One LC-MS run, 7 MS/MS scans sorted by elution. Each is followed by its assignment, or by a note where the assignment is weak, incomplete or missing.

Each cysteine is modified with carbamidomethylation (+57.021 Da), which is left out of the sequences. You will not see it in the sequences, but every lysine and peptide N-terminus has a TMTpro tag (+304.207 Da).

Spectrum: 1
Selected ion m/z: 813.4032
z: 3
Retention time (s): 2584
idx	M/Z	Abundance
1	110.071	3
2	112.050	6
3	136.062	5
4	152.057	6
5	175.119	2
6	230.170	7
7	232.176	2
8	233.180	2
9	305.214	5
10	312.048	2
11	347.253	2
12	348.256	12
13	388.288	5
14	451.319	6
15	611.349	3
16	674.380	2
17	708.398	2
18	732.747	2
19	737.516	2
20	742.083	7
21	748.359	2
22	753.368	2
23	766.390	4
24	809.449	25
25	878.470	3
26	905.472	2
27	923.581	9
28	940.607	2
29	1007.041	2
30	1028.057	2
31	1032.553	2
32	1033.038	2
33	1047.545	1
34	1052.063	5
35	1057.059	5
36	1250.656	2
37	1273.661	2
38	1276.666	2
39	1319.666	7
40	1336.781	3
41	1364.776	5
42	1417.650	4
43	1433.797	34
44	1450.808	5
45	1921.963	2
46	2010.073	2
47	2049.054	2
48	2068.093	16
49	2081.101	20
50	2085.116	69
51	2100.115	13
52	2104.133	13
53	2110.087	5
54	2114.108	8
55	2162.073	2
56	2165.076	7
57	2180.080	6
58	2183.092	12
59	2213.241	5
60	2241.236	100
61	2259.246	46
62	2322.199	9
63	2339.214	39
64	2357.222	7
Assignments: 451.319 -> y1+ +K, 611.349 -> y2+ +C, 809.449 -> y4+ +PT, 737.516 -> b1+ +K, 923.581 -> b3+ +AD, 878.470 -> y5-H3PO4+, 1250.656 -> y8-H3PO4+, 1417.650 -> y9-H3PO4+, 1364.776 -> b7-H3PO4+, 766.390 -> b8-H3PO4++, 305.214 -> cleaved tag
Proposed peptides: {"KADS(ph)RSES(ph)PTCK": "55%", "KADSRS(ph)ES(ph)PTCK": "30%"}
The site of the modification is ambiguous.
Species: Rattus norvegicus

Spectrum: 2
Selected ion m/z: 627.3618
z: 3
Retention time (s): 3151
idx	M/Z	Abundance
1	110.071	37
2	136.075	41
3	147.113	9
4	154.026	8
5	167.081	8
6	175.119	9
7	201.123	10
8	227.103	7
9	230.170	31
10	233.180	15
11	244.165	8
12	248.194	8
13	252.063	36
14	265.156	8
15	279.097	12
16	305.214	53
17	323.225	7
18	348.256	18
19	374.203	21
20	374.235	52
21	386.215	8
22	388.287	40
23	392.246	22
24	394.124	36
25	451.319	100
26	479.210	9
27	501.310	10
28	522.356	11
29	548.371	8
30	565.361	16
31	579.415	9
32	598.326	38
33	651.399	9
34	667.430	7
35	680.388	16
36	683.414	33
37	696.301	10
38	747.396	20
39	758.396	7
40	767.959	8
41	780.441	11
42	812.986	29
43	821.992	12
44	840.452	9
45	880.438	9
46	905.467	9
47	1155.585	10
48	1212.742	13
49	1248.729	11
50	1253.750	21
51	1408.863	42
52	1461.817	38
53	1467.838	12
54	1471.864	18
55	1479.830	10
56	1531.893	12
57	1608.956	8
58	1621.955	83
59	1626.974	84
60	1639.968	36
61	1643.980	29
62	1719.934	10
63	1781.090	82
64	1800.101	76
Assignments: 451.319 -> y1+ +K, 522.356 -> y2+ +A, 651.399 -> y3+ +E, 780.441 -> y4+ +E, 1212.742 -> y5+ +K, 1408.863 -> y7+ +PV, 305.214 -> cleaved tag
Proposed peptides: {"S(ph)PVKEEAK": "90%"}
Modified residues: phosphorylation on S1; Monoisotopic mass: 1879.0638 Da; Error: -0.1 ppm; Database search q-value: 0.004; Species: Rattus norvegicus

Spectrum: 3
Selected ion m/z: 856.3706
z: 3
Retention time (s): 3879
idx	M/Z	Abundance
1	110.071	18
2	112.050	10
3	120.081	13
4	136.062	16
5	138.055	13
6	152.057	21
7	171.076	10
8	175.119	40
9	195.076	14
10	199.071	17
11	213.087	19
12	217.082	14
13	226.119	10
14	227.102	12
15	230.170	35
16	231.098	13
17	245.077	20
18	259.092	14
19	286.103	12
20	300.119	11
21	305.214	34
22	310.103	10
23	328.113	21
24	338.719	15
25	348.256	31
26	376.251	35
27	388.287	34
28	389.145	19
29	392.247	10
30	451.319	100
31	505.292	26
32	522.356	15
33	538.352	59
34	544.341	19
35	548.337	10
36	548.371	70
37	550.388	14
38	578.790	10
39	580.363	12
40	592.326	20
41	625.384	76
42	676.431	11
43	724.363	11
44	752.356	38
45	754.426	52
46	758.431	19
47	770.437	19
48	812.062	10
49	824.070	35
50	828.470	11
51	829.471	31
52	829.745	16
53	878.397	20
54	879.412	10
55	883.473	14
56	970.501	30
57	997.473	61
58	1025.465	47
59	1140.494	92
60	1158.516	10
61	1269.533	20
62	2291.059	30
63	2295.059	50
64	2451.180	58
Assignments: 451.319 -> y1+ +K, 538.352 -> y2+ +S, 625.384 -> y3+ +S, 754.426 -> y4+ +E, 883.473 -> y5+ +E, 970.501 -> y6+ +S, 376.251 -> b1+ +A, 505.292 -> b2+ +E, 592.326 -> b3+ +S, 752.356 -> b4+ +C, 878.397 -> b6-H3PO4+, 1025.465 -> b7-H3PO4+, 1140.494 -> b8-H3PO4+, 1269.533 -> b9-H3PO4+, 348.256 -> a1+, 724.363 -> a4+, 199.071 -> internal-ES-H2O, 213.087 -> internal-ET-H2O, 217.082 -> internal-ES, 231.098 -> internal-ET, 245.077 -> internal-DE, 259.092 -> internal-EE, 120.081 -> immonium F, 305.214 -> cleaved tag
Proposed peptides: {"AESCGS(ph)FDETESEESSK": "99%"}
Modified residues: phosphorylation on S6; Monoisotopic mass: 2566.0915 Da; Error: -0.6 ppm; Species: Rattus norvegicus

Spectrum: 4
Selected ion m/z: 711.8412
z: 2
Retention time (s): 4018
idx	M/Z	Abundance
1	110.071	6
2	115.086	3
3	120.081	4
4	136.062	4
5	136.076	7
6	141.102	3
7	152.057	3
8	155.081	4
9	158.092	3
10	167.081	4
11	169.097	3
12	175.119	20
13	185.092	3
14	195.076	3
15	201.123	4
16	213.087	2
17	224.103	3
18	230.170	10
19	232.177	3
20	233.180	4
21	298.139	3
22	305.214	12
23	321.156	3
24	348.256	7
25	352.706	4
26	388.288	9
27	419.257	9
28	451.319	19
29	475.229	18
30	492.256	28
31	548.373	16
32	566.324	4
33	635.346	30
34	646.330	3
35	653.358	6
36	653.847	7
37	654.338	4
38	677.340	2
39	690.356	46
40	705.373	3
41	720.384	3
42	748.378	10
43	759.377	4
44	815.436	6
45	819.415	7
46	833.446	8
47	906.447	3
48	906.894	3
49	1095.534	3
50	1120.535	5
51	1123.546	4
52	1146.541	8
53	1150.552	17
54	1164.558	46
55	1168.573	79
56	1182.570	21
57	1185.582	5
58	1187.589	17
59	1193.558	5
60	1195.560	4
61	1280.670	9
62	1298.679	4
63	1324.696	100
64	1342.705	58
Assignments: 175.119 -> y1+ +R, 492.256 -> y4+ +PGY, 690.356 -> y6+ +PT, 419.257 -> b1+ +N, 566.324 -> b2+ +F, 158.092 -> y1-NH3+, 321.156 -> y2-NH3+, 475.229 -> y4-NH3+, 759.377 -> y7-H3PO4+, 906.447 -> y8-H3PO4+, 635.346 -> b3-H3PO4+, 833.446 -> b5-H3PO4+, 120.081 -> immonium F, 136.076 -> immonium Y, 305.214 -> cleaved tag
Proposed peptides: {"NFS(ph)PTPGYR": "98%"}
Modified residues: phosphorylation on S3; Monoisotopic mass: 1421.6665 Da; Error: +0.9 ppm; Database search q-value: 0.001

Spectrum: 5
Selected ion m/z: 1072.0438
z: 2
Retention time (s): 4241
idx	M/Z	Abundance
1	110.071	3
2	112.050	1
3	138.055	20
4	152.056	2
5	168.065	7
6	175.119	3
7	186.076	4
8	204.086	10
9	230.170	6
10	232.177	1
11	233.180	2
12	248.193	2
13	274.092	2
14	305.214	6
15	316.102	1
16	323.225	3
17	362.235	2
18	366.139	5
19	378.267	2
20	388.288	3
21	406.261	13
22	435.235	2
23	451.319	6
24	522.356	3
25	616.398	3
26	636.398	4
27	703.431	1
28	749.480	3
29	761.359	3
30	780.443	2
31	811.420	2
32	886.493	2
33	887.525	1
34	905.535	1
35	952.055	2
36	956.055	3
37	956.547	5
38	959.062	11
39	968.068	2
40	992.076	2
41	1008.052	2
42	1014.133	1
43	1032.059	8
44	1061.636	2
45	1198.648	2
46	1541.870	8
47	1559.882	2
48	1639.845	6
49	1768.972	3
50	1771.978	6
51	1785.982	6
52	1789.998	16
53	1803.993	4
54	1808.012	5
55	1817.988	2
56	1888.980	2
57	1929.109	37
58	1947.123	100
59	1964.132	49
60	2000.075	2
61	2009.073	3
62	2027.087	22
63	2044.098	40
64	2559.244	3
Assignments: 451.319 -> y1+ +K, 522.356 -> y2+ +A, 636.398 -> y3+ +N, 749.480 -> y4+ +L, 406.261 -> b1+ +T, 616.398 -> b3+ +PL, 703.431 -> b4+ +S, 905.535 -> y6-H3PO4+, 1061.636 -> y7-H3PO4+, 1639.845 -> y12-H3PO4+, 886.493 -> b6-H3PO4+, 378.267 -> a1+, 305.214 -> cleaved tag
Proposed peptides: {"TPLSNS(ph)RSS(ph)LNAK": "40%", "TPLSNS(ph)RS(ph)SLNAK": "40%"}
The site of the modification is ambiguous.

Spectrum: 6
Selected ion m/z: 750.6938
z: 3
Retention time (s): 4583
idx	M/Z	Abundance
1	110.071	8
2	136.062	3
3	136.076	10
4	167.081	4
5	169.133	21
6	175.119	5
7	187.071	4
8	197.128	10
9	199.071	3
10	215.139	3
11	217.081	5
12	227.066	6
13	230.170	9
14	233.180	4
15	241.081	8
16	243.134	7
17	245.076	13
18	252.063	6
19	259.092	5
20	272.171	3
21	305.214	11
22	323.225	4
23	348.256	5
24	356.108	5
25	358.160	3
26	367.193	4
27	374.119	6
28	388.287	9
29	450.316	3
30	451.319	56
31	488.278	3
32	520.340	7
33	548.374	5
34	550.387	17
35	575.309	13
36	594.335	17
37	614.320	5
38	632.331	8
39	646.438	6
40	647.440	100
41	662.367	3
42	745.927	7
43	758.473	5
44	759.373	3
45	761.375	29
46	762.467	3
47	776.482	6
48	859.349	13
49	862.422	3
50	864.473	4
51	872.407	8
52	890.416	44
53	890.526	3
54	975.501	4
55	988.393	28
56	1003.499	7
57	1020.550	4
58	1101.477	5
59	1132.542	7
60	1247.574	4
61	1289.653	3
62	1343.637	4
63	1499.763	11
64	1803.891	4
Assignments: 451.319 -> y1+ +K, 550.387 -> y2+ +V, 647.440 -> y3+ +P, 776.482 -> y4+ +E, 1020.550 -> y6+ +DE, 859.349 -> b6+, 988.393 -> b7+ +E, 1101.477 -> b8+ +L, 758.473 -> y4-H2O+, 488.278 -> b3-H3PO4+, 632.331 -> b5-H3PO4+, 761.375 -> b6-H3PO4+, 890.416 -> b7-H3PO4+, 1003.499 -> b8-H3PO4+, 1132.542 -> b9-H3PO4+, 1247.574 -> b10-H3PO4+, 169.133 -> internal-PV-CO, 187.071 -> internal-GE, 197.128 -> internal-PV, 215.139 -> internal-EL-CO, 217.081 -> internal-ED-CO, 227.066 -> internal-ED-H2O, 241.081 -> internal-EE-H2O, 243.134 -> internal-EL, 245.076 -> internal-ED, 259.092 -> internal-EE, 356.108 -> internal-EDE-H2O, 358.160 -> internal-LED, 374.119 -> internal-EDE, 305.214 -> cleaved tag
Proposed peptides: {"GGS(ph)SGEELEDEEPVK": "55%", "GGSS(ph)GEELEDEEPVK": "40%"}
The site of the modification is ambiguous.

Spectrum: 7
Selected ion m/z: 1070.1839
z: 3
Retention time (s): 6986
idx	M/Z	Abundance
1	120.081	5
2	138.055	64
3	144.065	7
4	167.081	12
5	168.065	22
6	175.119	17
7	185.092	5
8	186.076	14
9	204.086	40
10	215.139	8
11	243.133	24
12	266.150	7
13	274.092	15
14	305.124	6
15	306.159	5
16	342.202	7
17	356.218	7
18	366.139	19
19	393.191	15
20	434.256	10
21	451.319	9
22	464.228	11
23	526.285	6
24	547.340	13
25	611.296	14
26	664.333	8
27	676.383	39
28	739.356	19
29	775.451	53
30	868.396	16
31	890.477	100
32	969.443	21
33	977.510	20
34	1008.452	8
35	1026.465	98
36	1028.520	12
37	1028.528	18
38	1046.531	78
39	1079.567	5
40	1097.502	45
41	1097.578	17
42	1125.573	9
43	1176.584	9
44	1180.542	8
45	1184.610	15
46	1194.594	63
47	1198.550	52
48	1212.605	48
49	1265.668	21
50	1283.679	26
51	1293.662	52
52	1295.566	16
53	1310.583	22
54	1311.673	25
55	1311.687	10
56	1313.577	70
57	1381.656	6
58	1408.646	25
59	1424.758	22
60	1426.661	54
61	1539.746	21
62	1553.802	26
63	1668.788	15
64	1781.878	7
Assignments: 175.119 -> y1+ +R, 306.159 -> y2+ +M, 393.191 -> y3+ +S, 464.228 -> y4+ +A, 611.296 -> y5+ +F, 739.356 -> y6+ +Q, 868.396 -> y7+ +E, 969.443 -> y8+ +T, 1026.465 -> y9+ +G, 1097.502 -> y10+ +A, 1198.550 -> y11+ +T, 1313.577 -> y12+ +D, 1426.661 -> y13+ +L, 1539.746 -> y14+ +I, 1668.788 -> y15+ +E, 1781.878 -> y16+ +L, 434.256 -> b1+ +E, 547.340 -> b2+ +I, 676.383 -> b3+ +E, 775.451 -> b4+ +V, 890.477 -> b5+ +D, 977.510 -> b6+ +S, 1008.452 -> y9-H2O+, 1180.542 -> y11-H2O+, 1295.566 -> y12-H2O+, 1408.646 -> y13-H2O+, 1046.531 -> b7-H3PO4+, 1310.583 -> b9-H2O+, 167.081 -> internal-PS-H2O, 185.092 -> internal-PS, 215.139 -> internal-IE-CO, 243.133 -> internal-IE, 342.202 -> internal-IEV, 356.218 -> internal-LEI, 526.285 -> internal-PSVLE, 120.081 -> immonium F
Proposed peptides: {"EIEVDSS(ph)PSVLEILDTAGTEQFASMR": "95%"}
Modified residues: phosphorylation on S7; Monoisotopic mass: 3207.5219 Da; Error: +2.5 ppm; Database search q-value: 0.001

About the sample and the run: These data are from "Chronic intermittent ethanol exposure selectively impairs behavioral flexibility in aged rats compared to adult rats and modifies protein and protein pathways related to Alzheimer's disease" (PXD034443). Origin (species): Rattus norvegicus. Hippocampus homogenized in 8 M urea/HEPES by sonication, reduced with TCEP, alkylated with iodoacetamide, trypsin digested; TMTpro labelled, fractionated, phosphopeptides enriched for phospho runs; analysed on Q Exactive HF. Experimental condition: material: hippocampus; time: aged (70 weeks old at start); extract: phosphopeptide enrichment; tmt mix: ethanol gavage and water gavage rats; fraction: 11. Enzyme used for proteolysis: trypsin. Instrument = Q Exactive HF.